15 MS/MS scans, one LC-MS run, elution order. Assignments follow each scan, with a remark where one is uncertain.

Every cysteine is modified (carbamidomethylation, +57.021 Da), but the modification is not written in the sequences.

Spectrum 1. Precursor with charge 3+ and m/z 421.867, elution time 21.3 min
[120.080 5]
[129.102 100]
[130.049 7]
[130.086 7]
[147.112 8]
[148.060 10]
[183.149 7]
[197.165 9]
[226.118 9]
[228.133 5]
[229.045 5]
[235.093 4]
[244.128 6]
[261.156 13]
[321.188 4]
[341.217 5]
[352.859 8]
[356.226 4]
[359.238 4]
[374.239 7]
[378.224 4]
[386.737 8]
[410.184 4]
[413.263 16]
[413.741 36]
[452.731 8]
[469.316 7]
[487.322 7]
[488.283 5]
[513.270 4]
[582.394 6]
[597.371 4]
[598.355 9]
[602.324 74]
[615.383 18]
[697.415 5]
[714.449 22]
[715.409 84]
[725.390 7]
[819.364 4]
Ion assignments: y1-H2O (130.05); y1 (148.06); y2 (235.09); b7 2+ (410.18); b7 (819.36)
Call: KSACKEDIPSE [highly likely]
Modifications: only the fixed ones; Order taken from the database: K1-D7, I8-P9

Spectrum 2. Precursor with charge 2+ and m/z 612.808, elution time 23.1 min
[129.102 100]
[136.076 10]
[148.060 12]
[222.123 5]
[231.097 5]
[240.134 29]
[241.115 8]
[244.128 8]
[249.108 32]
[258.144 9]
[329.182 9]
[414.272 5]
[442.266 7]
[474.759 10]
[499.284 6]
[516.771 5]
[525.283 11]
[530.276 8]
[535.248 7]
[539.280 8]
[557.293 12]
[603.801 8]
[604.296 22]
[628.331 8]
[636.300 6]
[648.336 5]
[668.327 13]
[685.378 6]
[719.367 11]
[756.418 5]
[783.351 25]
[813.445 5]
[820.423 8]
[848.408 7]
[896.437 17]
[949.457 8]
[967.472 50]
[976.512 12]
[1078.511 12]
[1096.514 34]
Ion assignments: imm(Y) (136.08); y1 (148.06); y2-H2O (231.10); b2-H2O (240.13); b2-NH3 (241.12); internal-DK (244.13); y2 (249.11); b2 (258.14); b3 (329.18); a4 (414.27); b4 (442.27); b10-H2O 2+ (530.28); b10 2+ (539.28); b5 (557.29); precursor-H2O 2+ (603.80); precursor-NH3 2+ (604.30); y6 (668.33); b6 (685.38); b7 (756.42); y7 (783.35); b8 (813.45); y8 (896.44); y9-H2O (949.46); y9 (967.47); b9 (976.51); y10-H2O (1078.51); y10 (1096.51)
Call: KEAIDKAGYTE [almost certain]
Modifications: none; Order taken from the database: none

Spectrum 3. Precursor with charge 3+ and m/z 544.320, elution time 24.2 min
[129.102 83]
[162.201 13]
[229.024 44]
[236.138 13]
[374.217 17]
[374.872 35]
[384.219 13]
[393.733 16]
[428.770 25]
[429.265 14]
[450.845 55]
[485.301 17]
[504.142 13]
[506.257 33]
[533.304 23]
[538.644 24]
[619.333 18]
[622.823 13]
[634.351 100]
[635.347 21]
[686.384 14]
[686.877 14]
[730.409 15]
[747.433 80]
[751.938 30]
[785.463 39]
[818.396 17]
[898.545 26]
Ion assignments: y1-H2O (129.10); y6 2+ (374.22); b7-H2O 2+ (384.22); y4 (533.30); precursor-NH3 3+ (538.64); y5 (634.35); y12-H2O 2+ (686.38); y12-NH3 2+ (686.88); y6-NH3 (730.41); y6 (747.43); y13 2+ (751.94); b7 (785.46)
Call: KLQDKATVLTTERK [highly likely]
Modifications: none; Order taken from the database: L2-T7, T11-K14

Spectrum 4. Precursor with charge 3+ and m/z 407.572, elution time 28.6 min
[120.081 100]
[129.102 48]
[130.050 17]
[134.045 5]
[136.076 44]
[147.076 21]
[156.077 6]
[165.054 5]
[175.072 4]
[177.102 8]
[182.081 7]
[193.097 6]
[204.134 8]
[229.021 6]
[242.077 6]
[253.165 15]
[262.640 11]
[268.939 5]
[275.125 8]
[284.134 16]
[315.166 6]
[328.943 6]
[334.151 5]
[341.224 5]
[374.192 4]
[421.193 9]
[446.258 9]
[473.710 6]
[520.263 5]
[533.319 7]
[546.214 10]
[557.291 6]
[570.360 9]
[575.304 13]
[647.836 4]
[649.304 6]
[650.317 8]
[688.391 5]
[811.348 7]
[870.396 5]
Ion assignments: y1-H2O (129.10); y2 (204.13); y3-H2O (315.17); y4 (446.26); b5 (533.32); y5-H2O (557.29); y5 (575.30); y6 (688.39)
Call: KHAPVLELEGK [highly likely]
Modifications: none; Order taken from the database: K1-V5, L8-E9, G10-K11

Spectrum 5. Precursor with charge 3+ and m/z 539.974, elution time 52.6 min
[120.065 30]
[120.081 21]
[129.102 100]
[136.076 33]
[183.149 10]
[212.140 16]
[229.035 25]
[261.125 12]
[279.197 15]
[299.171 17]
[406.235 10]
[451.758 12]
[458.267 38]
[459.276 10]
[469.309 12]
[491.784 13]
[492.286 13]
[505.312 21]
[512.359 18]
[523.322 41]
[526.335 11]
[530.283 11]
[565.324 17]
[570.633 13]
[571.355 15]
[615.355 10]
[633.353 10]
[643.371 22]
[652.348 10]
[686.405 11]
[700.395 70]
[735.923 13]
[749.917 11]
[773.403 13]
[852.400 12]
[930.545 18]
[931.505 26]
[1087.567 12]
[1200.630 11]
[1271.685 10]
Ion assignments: y1 (120.07); imm(F) (120.08); b5 (469.31); b10-H2O 2+ (492.29); b6 (526.34); b11 2+ (565.32); b13 2+ (643.37); b14 2+ (700.40); b15 2+ (749.92)
Call: KALGVGFATRQVGNVT [highly likely]
Modifications: none; Order taken from the database: K1-V5, F7-Q11, V12-G13

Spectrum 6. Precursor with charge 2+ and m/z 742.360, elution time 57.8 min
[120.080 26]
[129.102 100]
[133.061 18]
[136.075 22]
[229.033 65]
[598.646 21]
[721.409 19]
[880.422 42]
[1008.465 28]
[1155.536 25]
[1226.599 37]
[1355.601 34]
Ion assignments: imm(F) (120.08); y8 (880.42); y9 (1008.47); y10 (1155.54); y11 (1226.60); y12 (1355.60)
Call: KEAFQLFDRTGDG [highly likely]
Modifications: none; Order taken from the database: L6-G13

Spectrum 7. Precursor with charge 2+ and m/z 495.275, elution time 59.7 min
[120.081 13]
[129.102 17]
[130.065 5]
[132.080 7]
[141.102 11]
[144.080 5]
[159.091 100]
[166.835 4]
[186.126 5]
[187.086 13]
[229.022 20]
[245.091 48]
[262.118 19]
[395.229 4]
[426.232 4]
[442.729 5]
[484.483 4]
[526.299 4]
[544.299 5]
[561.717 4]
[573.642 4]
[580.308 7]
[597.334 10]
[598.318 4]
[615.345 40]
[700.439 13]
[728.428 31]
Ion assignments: imm(W) (159.09); y2 (262.12); b4-NH3 (426.23); b5-H2O (526.30); b5 (544.30); a7 (700.44); b7 (728.43)
Call: KNSITLAWG [about even]; else KNSITALWG [less likely]

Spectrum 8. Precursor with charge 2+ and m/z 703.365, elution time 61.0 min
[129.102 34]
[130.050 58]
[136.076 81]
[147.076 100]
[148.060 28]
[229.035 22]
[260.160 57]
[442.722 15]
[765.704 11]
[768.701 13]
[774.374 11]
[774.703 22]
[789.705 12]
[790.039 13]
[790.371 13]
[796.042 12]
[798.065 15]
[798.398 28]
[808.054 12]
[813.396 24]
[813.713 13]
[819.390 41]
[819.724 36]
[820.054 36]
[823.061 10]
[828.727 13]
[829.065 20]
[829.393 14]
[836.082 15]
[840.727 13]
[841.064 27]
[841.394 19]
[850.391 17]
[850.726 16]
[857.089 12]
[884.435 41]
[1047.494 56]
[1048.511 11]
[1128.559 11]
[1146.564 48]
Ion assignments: y1-NH3 (130.05); imm(Y) (136.08); y1 (147.08); y2 (260.16); b8 2+ (442.72); b7 (813.40); b8 (884.44); b9 (1047.49); b10-H2O (1128.56); b10 (1146.56)
Call: KETEPVEAYVIQ [highly likely]
Modifications: none; Order taken from the database: K1-E7

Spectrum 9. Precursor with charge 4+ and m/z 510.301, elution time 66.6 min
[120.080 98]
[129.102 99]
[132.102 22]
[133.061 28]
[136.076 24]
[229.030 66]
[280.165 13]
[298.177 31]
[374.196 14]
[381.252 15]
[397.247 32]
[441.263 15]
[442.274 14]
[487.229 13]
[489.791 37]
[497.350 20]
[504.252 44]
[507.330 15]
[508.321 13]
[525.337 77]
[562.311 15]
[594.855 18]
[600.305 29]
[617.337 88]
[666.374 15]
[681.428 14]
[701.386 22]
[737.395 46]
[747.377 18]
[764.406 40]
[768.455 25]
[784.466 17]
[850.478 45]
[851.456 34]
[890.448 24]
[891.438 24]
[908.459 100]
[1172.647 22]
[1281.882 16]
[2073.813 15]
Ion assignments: imm(F) (120.08); b2 2+ (129.10); y1 (132.10); internal-PIIG (381.25); b9 2+ (441.26); b10 2+ (489.79); b12 2+ (594.86); y7 (737.40); y15-NH3 2+ (768.46); b8 (784.47); y8 (850.48)
Call: KKGGDGIKPPPIIGRFGTSL [highly likely]
Modifications: none; Order taken from the database: G3-K8, P11-I12, G14-S19
Looks chimeric with: KVPSLVGSFIRSQN [z=3] - y1 (133.06); y4 (504.25); b5 (525.34); y5 (617.34); b7 (681.43); y6 (764.41); y8 (908.46)

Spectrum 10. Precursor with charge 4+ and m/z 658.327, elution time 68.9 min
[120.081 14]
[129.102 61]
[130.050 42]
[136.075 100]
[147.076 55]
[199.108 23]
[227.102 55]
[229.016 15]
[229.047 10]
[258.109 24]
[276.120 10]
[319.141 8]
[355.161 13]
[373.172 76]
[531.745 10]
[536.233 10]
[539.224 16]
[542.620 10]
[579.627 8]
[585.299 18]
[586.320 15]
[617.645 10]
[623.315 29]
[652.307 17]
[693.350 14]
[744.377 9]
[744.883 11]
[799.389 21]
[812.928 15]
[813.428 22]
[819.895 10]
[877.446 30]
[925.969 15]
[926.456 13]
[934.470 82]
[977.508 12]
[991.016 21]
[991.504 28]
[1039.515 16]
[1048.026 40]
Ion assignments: imm(F) (120.08); y1-NH3 (130.05); imm(Y) (136.08); y1 (147.08); internal-PE-CO (199.11); internal-PE (227.10); y2-H2O (258.11); y2 (276.12); y3-H2O (355.16); y3 (373.17); y4 (536.23); b16 3+ (585.30); b6 (586.32); b17 3+ (623.32); b15 2+ (812.93); b15 2+ isotope (813.43); b16 2+ (877.45); b17 2+ (934.47); b18 2+ (991.02); b19-NH3 2+ (1039.52); b19 2+ (1048.03)
Call: KTLAGDVHIVRGDFDENLNYPEQ [highly likely]
Modifications: none; Order taken from the database: K1-D6, V7-D15

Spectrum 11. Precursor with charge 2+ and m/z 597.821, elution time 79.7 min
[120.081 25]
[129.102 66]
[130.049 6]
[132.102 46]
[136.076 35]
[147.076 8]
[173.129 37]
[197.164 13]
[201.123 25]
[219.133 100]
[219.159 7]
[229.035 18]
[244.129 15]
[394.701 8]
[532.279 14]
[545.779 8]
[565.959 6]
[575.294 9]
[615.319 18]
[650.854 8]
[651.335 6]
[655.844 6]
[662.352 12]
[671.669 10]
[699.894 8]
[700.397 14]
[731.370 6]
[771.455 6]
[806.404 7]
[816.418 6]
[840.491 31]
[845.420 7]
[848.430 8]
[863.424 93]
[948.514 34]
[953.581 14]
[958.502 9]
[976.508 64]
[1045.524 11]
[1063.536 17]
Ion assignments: imm(F) (120.08); y1 (132.10); y2-H2O (201.12); y2 (219.13); b8-H2O 2+ (394.70); b11 2+ (532.28); b6 (662.35); b7-H2O (731.37); b8 (806.40); b9-H2O (845.42); b9 (863.42); a10 (948.51); b10-H2O (958.50); b10 (976.51); b11-H2O (1045.52); b11 (1063.54)
Call: KGITFDSGGISI [highly likely]
Modifications: none; Order taken from the database: K1-D6, S7-G8

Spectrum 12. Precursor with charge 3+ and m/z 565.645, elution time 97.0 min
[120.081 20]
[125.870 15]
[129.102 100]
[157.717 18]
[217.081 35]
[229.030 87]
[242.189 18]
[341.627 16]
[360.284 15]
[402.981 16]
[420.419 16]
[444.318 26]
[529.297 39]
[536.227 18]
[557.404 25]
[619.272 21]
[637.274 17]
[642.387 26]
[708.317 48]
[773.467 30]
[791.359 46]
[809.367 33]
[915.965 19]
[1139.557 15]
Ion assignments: y4 (444.32); b4 (536.23); y5 (557.40); b5-H2O (619.27); b5 (637.27); b6 (708.32); y7 (773.47); b7-H2O (791.36); b7 (809.37)
Call: KDYETATLSEIKALL [almost certain]
Modifications: none; Order taken from the database: K1-E4, S9-E10, K12-L15

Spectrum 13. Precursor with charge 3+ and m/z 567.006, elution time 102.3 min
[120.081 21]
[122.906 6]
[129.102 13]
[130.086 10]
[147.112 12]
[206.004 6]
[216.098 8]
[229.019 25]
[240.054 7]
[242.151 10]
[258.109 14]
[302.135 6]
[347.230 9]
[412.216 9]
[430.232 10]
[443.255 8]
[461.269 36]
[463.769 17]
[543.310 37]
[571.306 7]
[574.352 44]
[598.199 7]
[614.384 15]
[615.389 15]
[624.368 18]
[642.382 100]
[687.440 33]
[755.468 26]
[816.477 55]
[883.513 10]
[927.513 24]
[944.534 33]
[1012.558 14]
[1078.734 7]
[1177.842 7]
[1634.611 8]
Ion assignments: y1-H2O (129.10); y1-NH3 (130.09); y1 (147.11); internal-NT (216.10); internal-IQ (242.15); internal-QE (258.11); internal-SVD (302.14); y3 (347.23); b4-H2O (412.22); b4 (430.23); y4-H2O (443.26); y4 (461.27); y8-H2O 2+ (463.77); b5 (543.31); y5 (574.35); a6 (614.38); b6-H2O (624.37); b6 (642.38); y6 (687.44); b7 (755.47); y7 (816.48); b8 (883.51); y8-NH3 (927.51); y8 (944.53); b9 (1012.56)
Call: KSVDLVIQELINTVK [almost certain]
Modifications: none; Order taken from the database: K1-D4, T13-V14

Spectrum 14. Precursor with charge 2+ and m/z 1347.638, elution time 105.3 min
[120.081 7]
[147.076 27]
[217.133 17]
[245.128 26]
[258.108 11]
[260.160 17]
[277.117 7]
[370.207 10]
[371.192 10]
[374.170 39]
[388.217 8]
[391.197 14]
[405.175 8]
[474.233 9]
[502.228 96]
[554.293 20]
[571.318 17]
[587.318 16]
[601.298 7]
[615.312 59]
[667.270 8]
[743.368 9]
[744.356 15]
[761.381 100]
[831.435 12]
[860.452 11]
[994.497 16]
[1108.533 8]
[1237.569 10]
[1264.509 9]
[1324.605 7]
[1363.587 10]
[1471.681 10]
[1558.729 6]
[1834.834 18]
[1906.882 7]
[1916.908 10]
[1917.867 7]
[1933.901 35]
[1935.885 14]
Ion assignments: imm(F) (120.08); y1 (147.08); internal-PF-CO (217.13); internal-PF (245.13); internal-EQ (258.11); y2 (260.16); internal-FE (277.12); y3-H2O (370.21); y3-NH3 (371.19); internal-PFE (374.17); y3 (388.22); internal-FEQ (405.18); internal-PFEQ (502.23); b5-NH3 (554.29); b5 (571.32); internal-PFEQI (615.31); internal-PYYNE (667.27); y6-H2O (743.37); y6-NH3 (744.36); y6 (761.38); b7 (831.44); y7 (860.45); b8 (994.50); b9 (1108.53); b10 (1237.57); b11 (1324.61); b12 (1471.68); b13 (1558.73); b15 (1834.83); b16 (1933.90)
Call: KNTLNPYYNESFSFEVPFEQIQ [almost certain]
Modifications: none; Order taken from the database: K1-N5, P6-Y7, F14-E15, P17-E19

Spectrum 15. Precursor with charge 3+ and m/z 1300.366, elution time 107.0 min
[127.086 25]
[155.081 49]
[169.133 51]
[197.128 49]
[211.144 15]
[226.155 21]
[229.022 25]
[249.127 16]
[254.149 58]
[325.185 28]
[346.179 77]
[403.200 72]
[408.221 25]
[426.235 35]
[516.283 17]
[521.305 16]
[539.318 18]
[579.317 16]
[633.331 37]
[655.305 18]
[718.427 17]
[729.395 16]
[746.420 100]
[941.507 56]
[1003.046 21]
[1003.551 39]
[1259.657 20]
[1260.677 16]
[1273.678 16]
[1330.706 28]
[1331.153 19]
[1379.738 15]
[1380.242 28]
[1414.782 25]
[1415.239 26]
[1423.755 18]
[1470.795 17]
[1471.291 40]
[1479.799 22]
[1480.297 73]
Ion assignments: y2 (249.13); internal-GPV (254.15); internal-PLN (325.19); y3 (346.18); y4 (403.20); internal-PLNT (426.24); y5 (516.28); internal-PLNTL (539.32); b6 (633.33); internal-PNQSID (655.31); a7 (718.43); b7-NH3 (729.40); b7 (746.42); y9 (941.51); b19 2+ (1003.05); b19 2+ isotope (1003.55); b26 2+ (1379.74); b26 2+ isotope (1380.24); b28-H2O 2+ (1470.80); b28-NH3 2+ (1471.29); b28 2+ (1479.80); b28 2+ isotope (1480.30)
Call: KNSFGVIPSTPLAIHTPLMPNQSIDVSLPLNTLGPVM [highly likely]
Modifications: none; Order taken from the database: K1-V6, P8-M19, P20-V26, S27-L28, P29-T32, V36-M37

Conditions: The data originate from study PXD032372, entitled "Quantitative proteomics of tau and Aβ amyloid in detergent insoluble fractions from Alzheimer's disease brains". This one is from Homo sapiens. Sarkosyl-insoluble pellets from frontal cortex of Alzheimer's disease brains were analysed by quantitative proteomics to measure amyloid-beta and tau peptides and their modifications. All runs are from AD brains; there is no control group. Sample conditions: material: frontal cortex; clinical group: Alzheimer's disease. Digestion protease: Lys-N. For these measurements the instrument was Orbitrap Eclipse and fragmentation was done by HCD.